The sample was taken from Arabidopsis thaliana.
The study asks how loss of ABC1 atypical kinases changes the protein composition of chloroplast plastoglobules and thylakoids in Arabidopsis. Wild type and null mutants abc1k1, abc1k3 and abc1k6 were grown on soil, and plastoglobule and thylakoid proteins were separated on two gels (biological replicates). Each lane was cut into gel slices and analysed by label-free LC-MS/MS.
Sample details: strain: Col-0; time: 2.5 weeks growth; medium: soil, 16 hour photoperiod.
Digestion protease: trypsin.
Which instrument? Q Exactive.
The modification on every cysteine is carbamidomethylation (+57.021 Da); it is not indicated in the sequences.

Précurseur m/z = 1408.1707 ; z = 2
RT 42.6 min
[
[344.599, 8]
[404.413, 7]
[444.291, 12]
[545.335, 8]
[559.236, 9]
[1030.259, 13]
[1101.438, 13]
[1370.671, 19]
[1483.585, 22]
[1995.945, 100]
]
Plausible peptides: {"DTVENFNPYAEGGAGTGTGWVFTPLSK": "possible"}
Peak identities: 1995.945 (y20); 559.236 (b5); 545.335 (y5)